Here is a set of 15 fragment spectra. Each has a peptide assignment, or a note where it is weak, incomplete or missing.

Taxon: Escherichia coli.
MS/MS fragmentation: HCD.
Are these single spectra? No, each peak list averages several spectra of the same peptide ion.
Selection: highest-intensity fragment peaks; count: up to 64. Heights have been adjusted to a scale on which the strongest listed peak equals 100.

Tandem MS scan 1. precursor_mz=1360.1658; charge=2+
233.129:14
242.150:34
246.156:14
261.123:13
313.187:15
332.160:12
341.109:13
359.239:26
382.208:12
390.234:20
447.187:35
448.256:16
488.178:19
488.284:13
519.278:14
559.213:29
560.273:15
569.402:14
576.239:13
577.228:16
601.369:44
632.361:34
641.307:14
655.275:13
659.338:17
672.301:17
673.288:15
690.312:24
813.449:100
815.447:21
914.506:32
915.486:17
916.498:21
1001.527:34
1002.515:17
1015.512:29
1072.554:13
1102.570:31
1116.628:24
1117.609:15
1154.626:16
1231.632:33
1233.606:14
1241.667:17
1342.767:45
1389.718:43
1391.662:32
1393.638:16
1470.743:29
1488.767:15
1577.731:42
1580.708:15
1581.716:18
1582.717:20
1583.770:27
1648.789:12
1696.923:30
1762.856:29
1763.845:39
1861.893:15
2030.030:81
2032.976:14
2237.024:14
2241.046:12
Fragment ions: y4 390.234 | y5 +E 519.278 | y6 +L 632.361 | y9 +NAV 916.498 | y11 +SI 1116.628 | y12 +D 1231.632 | y14 +GT 1389.718 | y15 +V 1488.767 | y16 +C[+57.0215] 1648.789 | y17 +N 1762.856 | y18 +V 1861.893 | y20 +PA 2030.030 | y20 2+ 1015.512 | b5 577.228 | b6 +L 690.312 | y15-H2O 1470.743 | b3-NH3 341.109 | b4-H2O 488.178 | b5-H2O 559.213 | b6-H2O 672.301 | b6-NH3 673.288 | int PAVN 382.208 | int PAVNC[+57.0215]V 641.307 | y17 13C 1763.845
Best candidate: ENNF[+0.9840]ALPAVNC[+57.0215]VGTDSINAVLETAAK
Reliability: 99%
Runners-up: -
Chemical formula: C116H187N31O42S | Intensity explained: 39% | Cleavages seen: 13 of 25 | Protein's organism: Escherichia coli

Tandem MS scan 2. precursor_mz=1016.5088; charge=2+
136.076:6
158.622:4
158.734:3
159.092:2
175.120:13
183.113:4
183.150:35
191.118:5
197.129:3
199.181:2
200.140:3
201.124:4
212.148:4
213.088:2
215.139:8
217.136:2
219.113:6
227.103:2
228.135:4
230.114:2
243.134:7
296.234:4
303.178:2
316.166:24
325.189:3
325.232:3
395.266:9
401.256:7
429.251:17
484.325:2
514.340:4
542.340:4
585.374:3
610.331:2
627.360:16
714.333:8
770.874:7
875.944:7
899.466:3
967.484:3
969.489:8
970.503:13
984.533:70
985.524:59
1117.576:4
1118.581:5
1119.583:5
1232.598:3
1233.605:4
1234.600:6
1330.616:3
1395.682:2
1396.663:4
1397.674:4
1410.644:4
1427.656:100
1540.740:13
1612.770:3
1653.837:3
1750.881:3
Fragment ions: y1 +R 175.120 | y2 +Q 303.178 | y11 1233.605 | b2 +AF 219.113 | b3 +P 316.166 | b4 +I 429.251 | b5 +I 542.340 | a2 191.118 | a4 401.256 | a5 514.340
Best candidate: AFPIIPC[+57.0215]NLCGSQTNLQR
Reliability: 90%
Runners-up: -
Chemical formula: C87H142N26O26S2 | Intensity explained: 15% | Cleavages seen: 7 of 17

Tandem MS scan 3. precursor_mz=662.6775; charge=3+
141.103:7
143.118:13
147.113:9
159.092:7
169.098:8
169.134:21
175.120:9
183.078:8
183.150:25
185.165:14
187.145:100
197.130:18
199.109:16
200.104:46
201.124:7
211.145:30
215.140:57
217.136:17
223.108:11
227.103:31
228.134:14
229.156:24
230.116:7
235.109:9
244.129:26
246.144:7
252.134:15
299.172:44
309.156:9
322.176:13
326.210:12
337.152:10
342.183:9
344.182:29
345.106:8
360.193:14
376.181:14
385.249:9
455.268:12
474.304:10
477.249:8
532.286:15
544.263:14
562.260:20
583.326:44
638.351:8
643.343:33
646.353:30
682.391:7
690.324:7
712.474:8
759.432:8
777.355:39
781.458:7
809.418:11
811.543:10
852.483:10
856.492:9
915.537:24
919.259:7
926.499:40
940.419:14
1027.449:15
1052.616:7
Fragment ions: y1 +R 175.120 | y4 +LSV 474.304 | y6 +GD 646.353 | y7 +L 759.432 | y8 +P 856.492 | b2 +YA 235.109
Best candidate: YAVEPLLDGDGPLGDLSVR
Reliability: 90%
Runners-up: -
Chemical formula: C88H140N22O30 | Intensity explained: 7% | Cleavages seen: 6 of 18 | Protein's organism: Escherichia coli

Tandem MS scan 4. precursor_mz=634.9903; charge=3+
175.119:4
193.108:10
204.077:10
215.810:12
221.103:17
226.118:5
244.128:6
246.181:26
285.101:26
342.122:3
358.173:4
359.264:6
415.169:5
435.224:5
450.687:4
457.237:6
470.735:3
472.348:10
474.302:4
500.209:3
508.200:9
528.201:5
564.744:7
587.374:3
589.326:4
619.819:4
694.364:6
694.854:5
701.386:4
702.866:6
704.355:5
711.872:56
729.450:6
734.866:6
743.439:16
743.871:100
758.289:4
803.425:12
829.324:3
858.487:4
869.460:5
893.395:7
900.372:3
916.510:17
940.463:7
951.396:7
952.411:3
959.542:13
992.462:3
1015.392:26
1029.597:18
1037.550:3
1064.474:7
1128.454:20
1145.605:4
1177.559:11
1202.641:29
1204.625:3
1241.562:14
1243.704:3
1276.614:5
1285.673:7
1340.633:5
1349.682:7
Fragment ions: y2 +VK 246.181 | y3 +I 359.264 | y4 +L 472.348 | y5 +D 587.374 | y7 +AA 729.450 | y8 +E 858.487 | y9 +T 959.542 | y11 +GW 1202.641 | y12 +M[+15.9949] 1349.682 | y13 2+ +H 743.871 | y12-CH4SO 1285.673 | y13-CH4SO 2+ 711.872 | y13-H2O 2+ 734.866 | y15-H2O 2+ 869.460 | int HM[+15.9949]G 342.122 | int HM[+15.9949]GW 528.201
Best candidate: M[+15.9949]LRHM[+15.9949]GWTEAADLIVK
Reliability: 85%
Runners-up: M[+15.9949]LRH[+15.9949]MGWTEAADLIVK (5%)
Chemical formula: C83H135N23O24S2 | Intensity explained: 43% | Cleavages seen: 10 of 15 | Protein's organism: Escherichia coli

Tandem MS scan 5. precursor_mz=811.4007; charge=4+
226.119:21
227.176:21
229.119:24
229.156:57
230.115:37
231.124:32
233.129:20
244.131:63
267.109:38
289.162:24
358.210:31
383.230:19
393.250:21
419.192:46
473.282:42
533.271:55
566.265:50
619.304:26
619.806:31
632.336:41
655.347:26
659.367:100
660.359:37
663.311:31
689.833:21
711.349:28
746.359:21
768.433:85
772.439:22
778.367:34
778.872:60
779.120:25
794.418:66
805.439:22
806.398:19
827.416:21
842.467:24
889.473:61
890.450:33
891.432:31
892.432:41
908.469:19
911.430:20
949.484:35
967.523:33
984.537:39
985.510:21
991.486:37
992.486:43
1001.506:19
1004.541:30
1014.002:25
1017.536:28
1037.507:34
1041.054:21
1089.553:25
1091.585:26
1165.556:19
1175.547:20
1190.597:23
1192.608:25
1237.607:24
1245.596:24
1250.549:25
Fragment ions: y5 533.271 | y6 +V 632.336 | y9 +SGL 889.473 | y10 +Q 1017.536 | y13 2+ +EQF 711.349 | b8 908.469 | b9 +E 1037.507 | b11 +AE 1237.607 | b11 2+ 619.304 | b16 2+ 911.430 | b8-H2O 890.450 | b8-NH3 891.432 | b11 2+ 13C 619.806
Best candidate: KHEIISEAEAEVAE[+43.9898]IQEQFQSGLVTAGER
Reliability: 75%
Runners-up: KHEIISEAEAEVAEIQE[+43.9898]QFQSGLVTAGER (10%)
Protein's organism: Escherichia coli

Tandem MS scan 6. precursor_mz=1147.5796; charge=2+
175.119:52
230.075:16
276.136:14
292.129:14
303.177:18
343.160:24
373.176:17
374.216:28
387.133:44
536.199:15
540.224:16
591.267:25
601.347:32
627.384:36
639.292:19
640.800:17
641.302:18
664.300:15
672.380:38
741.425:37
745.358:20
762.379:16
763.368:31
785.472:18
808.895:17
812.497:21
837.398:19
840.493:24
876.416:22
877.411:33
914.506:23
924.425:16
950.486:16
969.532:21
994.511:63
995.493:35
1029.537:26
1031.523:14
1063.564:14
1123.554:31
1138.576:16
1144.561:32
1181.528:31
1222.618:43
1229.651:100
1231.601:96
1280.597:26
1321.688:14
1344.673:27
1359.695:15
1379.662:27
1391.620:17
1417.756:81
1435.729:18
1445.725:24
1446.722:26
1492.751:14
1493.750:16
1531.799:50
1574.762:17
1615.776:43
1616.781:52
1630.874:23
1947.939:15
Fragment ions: y1 +R 175.119 | y7 837.398 | y8 +L 950.486 | y9 +I 1063.564 | y13 1417.756 | y14 +N 1531.799 | y15 +V 1630.874 | b3 +YAG 292.129 | b5 +Q[+0.9840]D 536.199 | b6 +K 664.300 | b7 +V 763.368 | b8 +N 877.411 | b12 1231.601 | b13 +I 1344.673 | b7-H2O 745.358 | parent-H2O 2+ 1138.576 | int Q[+0.9840]DK 373.176
Best candidate: YAGQ[+0.9840]DKVNPGSIILSAEMMLR
Reliability: 99%
Runners-up: -
Chemical formula: C99H164N26O32S2 | Intensity explained: 30% | Cleavages seen: 9 of 20 | Protein's organism: Escherichia coli

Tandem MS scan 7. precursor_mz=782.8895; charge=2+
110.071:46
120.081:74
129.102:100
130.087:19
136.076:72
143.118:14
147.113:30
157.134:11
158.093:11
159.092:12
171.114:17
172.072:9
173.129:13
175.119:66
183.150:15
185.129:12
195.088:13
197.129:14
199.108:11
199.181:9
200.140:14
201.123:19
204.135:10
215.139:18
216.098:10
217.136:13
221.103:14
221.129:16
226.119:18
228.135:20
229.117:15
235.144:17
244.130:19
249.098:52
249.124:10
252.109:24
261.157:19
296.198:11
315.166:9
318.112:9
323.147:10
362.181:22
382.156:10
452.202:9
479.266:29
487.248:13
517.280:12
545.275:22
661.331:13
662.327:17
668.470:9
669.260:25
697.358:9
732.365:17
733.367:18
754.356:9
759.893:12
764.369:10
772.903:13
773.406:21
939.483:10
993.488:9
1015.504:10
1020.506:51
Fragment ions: y1 +K 147.113 | y3 +C[+71.0371]M 452.202 | y9 1020.506 | y12 2+ +AMV 661.331 | b2 +KD 244.130 | b3 +A 315.166 | b5 +MV 545.275 | y1-H2O 129.102 | y1-NH3 130.087 | b2-H2O 226.119 | a5 517.280
Best candidate: KDAMVPMGGLLC[+71.0371]MK
Reliability: 90%
Runners-up: -
Chemical formula: C66H117N17O18S4 | Intensity explained: 24% | Cleavages seen: 5 of 13 | Protein's organism: Escherichia coli

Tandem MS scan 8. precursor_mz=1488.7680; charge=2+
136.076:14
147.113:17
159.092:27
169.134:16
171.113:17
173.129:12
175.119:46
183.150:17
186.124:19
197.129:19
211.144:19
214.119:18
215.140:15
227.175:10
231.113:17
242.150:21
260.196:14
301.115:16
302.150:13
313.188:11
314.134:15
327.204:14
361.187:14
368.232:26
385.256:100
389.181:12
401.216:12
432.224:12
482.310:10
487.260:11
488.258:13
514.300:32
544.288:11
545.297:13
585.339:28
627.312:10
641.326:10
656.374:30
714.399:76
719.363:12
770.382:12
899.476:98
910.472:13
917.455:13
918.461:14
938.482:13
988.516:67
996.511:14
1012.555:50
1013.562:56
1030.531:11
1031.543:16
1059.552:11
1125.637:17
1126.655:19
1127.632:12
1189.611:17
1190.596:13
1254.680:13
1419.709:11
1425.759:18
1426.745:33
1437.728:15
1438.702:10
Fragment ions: y1 +R 175.119 | y3 +PL 385.256 | y4 +E 514.300 | y5 +A 585.339 | y6 +A 656.374 | y8 +WG 899.476 | y9 +L 1012.555 | y10 +L 1125.637 | y13 +GDQ 1425.759 | y3-NH3 368.232 | b17-H2O 2+ 917.455 | b19-H2O 2+ 1030.531 | int GDQ 301.115 | int PEFL 487.260 | imm. W 159.092 | y9 13C 1013.562 | y10 13C 1126.655
Best candidate: KLNM[+15.9949]GPEFLSAFTVGDQLLWGAAEPLR
Reliability: 55%
Runners-up: KLNMGP[+15.9949]EFLSAFTVGDQLLWGAAEPLR (30%)
Protein's organism: Escherichia coli

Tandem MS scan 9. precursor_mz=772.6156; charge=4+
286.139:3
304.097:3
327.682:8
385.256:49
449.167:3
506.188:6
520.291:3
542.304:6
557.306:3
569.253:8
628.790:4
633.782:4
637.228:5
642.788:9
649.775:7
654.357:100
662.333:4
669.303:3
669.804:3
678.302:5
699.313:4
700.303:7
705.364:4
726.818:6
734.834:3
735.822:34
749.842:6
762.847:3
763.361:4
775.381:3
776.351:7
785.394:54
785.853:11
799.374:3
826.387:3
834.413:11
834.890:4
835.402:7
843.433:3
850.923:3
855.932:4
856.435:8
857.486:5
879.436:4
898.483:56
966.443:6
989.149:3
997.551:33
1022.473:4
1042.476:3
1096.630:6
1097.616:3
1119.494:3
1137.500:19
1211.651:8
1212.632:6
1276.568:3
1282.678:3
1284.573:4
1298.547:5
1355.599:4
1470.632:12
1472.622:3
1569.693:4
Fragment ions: y3 +PLR 385.256 | y5 +GD 557.306 | y6 +P 654.357 | y6 2+ 327.682 | y7 +M 785.394 | y8 +L 898.483 | y9 +V 997.551 | y10 +V 1096.630 | y11 +D 1211.651 | y12 +A 1282.678 | b12 1355.599 | b12 2+ 678.302 | b10-H2O 1137.500 | b10-H2O 2+ 569.253 | b12-H2O 2+ 669.303 | b12-NH3 2+ 669.804 | b13-H2O 2+ 734.834 | int ADV 286.139 | int MGD 304.097 | int DFAD 449.167 | int PHINAE 662.333 | y10 13C 1097.616
Best candidate: DKMM[+15.9949]ATPHINAEMGDFADVVLMPGDPLR
Reliability: 45%
Runners-up: DKM[+15.9949]MATPHINAEMGDFADVVLMPGDPLR (35%); DKMMATPHINAEM[+15.9949]GDFADVVLMPGDPLR (5%)

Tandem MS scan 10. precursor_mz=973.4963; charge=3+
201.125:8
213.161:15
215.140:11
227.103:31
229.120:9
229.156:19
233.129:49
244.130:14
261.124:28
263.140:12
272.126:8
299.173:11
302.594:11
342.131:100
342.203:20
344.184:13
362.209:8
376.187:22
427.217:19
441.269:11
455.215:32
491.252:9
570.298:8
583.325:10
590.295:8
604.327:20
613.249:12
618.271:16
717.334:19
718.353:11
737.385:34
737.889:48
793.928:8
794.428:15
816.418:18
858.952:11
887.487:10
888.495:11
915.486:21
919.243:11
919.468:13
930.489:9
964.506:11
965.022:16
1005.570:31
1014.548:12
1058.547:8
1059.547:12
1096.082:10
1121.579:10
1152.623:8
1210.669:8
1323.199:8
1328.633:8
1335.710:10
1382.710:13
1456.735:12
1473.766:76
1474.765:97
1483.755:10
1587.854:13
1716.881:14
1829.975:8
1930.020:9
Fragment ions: y8 1005.570 | y13 1473.766 | y13 2+ 737.385 | y14 2+ +I 793.928 | b2 +DL 229.120 | b4 +PE 455.215 | y2-H2O 244.130 | y13-NH3 1456.735 | a2 201.125 | a4 427.217 | int VIE 342.203 | int YVV 362.209 | int VVIE 441.269 | y13 2+ 13C 737.889 | y14 2+ 13C 794.428 | y13 13C 1474.765
Best candidate: DLPED[+45.9877]IYVVIEIPANADPIKYEIDK
Reliability: 90%
Runners-up: -
Chemical formula: C133H208N28O43S | Intensity explained: 38% | Cleavages seen: 5 of 24 | Protein's organism: Escherichia coli

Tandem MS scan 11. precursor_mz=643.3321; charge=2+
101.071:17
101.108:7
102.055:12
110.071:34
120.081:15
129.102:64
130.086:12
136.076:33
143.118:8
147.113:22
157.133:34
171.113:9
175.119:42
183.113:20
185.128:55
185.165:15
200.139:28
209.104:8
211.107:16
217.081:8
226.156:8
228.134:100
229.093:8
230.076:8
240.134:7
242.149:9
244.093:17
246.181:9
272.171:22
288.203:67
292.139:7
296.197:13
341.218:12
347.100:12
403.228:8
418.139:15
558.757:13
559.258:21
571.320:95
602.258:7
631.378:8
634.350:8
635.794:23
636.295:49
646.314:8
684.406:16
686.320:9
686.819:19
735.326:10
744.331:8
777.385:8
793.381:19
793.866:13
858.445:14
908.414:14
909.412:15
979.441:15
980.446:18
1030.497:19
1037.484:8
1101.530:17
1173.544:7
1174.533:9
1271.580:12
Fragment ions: y1 +R 175.119 | y2 +L 288.203 | y3 +D 403.228 | y5 +PA 571.320 | y6 +I 684.406 | y7 +M[+43.0058] 858.445 | y9 +GD 1030.497 | y10 +A 1101.530 | b2 +LA 185.128 | b6 602.258 | b10-H2O 980.446 | a2 157.133 | int AGD 244.093 | int GDM[+43.0058] 347.100 | int AGDM[+43.0058] 418.139
Best candidate: LAAGDM[+43.0058]IPADLR
Reliability: 99%
Runners-up: -
Chemical formula: C54H92N16O18S | Intensity explained: 35% | Cleavages seen: 8 of 11 | Protein's organism: Escherichia coli

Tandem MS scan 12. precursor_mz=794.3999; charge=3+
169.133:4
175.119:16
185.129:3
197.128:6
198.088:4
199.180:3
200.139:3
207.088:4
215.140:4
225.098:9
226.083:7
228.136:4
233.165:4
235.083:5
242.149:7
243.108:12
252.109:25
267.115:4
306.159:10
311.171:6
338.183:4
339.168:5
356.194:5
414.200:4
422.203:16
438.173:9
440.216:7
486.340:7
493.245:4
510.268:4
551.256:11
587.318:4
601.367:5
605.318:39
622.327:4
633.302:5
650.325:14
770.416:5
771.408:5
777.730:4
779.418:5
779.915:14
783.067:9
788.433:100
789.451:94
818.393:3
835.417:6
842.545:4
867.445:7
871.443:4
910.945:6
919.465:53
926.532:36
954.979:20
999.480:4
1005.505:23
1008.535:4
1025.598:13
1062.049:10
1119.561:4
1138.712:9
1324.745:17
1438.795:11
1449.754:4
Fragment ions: y1 +R 175.119 | y2 +M 306.159 | y7 867.445 | y9 2+ +WR 605.318 | b2 +QN 243.108 | b3 +L 356.194 | b2-H2O 225.098 | b2-NH3 226.083 | b3-H2O 338.183 | b3-NH3 339.168 | b4-NH3 440.216 | b5-H2O 510.268
Best candidate: QNLTAPATM[+15.9949]IDWRPVVHEMR
Reliability: 80%
Runners-up: QNLTAP[+15.9949]ATMIDWRPVVHEMR (10%)
Protein's organism: Escherichia coli

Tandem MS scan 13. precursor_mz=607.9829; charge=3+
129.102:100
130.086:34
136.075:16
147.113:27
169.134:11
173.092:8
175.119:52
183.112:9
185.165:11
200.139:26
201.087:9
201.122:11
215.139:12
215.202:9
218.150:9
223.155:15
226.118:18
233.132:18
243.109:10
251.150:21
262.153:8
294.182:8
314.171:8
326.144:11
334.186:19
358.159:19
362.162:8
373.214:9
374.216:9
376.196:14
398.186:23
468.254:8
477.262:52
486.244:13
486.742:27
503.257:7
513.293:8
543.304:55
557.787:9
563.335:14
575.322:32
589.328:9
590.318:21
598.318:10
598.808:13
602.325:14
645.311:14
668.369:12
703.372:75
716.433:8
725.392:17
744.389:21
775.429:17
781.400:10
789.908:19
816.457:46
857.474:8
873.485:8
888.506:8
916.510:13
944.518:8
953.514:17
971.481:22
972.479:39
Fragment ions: y1 +K 147.113 | y2 +A 218.150 | y7 716.433 | y9 +AQ[+0.9840] 916.510 | y13 2+ 668.369 | y14 2+ +N 725.392 | y15 2+ +E 789.908 | y1-H2O 129.102 | y1-NH3 130.086 | y2-H2O 200.139 | y2-NH3 201.122 | y5-NH3 543.304 | y15-NH3 2+ 781.400 | b3-H2O 226.118 | int NGA 243.109 | imm. Y 136.075
Best candidate: GSVENGAYKAQ[+0.9840]GVQLTAK
Reliability: 85%
Runners-up: -
Chemical formula: C78H128N22O28 | Intensity explained: 32% | Cleavages seen: 7 of 17 | Protein's organism: Escherichia coli

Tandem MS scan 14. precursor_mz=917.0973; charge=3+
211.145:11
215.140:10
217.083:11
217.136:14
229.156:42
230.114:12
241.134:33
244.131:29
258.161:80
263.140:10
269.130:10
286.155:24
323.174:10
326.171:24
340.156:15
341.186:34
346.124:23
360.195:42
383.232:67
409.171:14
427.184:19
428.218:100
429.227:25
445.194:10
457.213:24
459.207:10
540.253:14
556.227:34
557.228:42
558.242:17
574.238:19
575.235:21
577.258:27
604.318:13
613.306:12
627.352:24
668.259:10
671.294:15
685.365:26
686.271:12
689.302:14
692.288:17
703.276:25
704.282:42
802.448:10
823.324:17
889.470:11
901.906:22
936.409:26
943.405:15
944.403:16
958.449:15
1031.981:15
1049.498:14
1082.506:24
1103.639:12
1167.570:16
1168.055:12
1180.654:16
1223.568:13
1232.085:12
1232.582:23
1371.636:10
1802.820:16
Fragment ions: y6 577.258 | y7 +D 692.288 | y8 +M 823.324 | y9 +L 936.409 | y10 +I 1049.498 | y13 +GHQ 1371.636 | y18 1802.820 | y18 2+ 901.906 | y19 2+ +L 958.449 | y23 2+ 1168.055 | y24 2+ +E 1232.582 | b2 +WV 286.155 | y2-H2O 244.131 | y24-H2O 2+ 1223.568 | a2 258.161
Best candidate: WVEGLTF[+0.9840]LGESASGHQILMDGNSGDK
Reliability: 90%
Runners-up: -
Chemical formula: C119H181N31O42S | Intensity explained: 25% | Cleavages seen: 10 of 25 | Protein's organism: Escherichia coli

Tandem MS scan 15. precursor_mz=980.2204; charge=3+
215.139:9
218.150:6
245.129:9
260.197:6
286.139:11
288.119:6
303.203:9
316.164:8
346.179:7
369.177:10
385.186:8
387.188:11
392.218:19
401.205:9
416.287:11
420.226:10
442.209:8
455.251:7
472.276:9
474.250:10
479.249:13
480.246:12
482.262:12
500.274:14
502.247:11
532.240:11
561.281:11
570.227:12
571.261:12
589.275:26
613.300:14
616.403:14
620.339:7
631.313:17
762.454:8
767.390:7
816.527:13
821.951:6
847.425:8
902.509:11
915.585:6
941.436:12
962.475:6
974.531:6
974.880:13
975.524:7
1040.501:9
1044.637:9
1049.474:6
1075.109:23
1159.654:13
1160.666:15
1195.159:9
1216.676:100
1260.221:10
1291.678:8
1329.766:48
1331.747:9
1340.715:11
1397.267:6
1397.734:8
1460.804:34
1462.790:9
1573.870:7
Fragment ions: y3 +GVK 303.203 | y4 +L 416.287 | y6 +TV 616.403 | y8 +TV 816.527 | y9 +V 915.585 | y10 +E 1044.637 | y11 +D 1159.654 | y12 +G 1216.676 | y13 +I 1329.766 | y14 +M 1460.804 | y15 +L 1573.870 | parent-NH3 3+ 974.531 | int VGE 286.139 | int GET 288.119 | int TLM 346.179 | int VGET 387.188 | int GETL 401.205 | parent-NH3 3+ 13C 974.880 | y11 13C 1160.666
Best candidate: [+226.0776]-LILTRRVGETLMIGDEVTVTVLGVK
Reliability: 99%
Runners-up: -
Chemical formula: C130H228N34O38S2 | Intensity explained: 42% | Cleavages seen: 11 of 24 | Protein's organism: Escherichia coli